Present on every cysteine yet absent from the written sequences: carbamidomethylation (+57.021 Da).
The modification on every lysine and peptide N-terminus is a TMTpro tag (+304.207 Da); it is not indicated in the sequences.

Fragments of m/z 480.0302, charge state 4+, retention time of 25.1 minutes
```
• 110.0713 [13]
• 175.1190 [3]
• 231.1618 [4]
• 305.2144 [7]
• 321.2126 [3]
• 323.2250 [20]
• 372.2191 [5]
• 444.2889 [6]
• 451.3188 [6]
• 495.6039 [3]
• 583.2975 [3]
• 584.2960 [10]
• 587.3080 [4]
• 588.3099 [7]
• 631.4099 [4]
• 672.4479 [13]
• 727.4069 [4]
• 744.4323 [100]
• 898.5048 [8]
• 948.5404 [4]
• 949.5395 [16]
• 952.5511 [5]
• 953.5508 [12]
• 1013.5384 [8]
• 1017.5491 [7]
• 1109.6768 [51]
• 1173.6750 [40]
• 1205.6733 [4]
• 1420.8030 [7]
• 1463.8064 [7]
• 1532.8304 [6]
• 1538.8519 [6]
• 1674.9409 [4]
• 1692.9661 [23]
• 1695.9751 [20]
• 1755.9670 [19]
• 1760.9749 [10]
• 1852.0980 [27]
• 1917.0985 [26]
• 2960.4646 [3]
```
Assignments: 451.32: y1+; 1173.68: y8+; 231.16: b1++; 744.43: b4+; 898.50: b6+; 631.41: y3-CH4SO+; 1109.68: y8-CH4SO+; 727.41: b4-NH3+; 1205.67: b9-NH3+; 1917.10: precursor+; 305.21: intact tag
Best hit: RPADPGPARPM(ox)K (fairly confident)
Formula: C71[13C]14H143N21[15N]4O22S | Theoretical neutral mass: 1916.0911 Da | Precursor error: +0.3 ppm | Cleavages seen: 4 of 11 | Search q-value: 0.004 | Protein: Prolyl 3-hydroxylase OGFOD1 (Ogfod1, A0ABK0M6J4) | Measured neutral mass: 1916.092 Da

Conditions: The sample under study is from Rattus norvegicus. Experimental condition: material: hippocampus; time: aged (70 weeks old at start); tmt mix: ethanol gavage and water gavage rats; fraction: 6. Digestion: trypsin. Instrument | Q Exactive HF.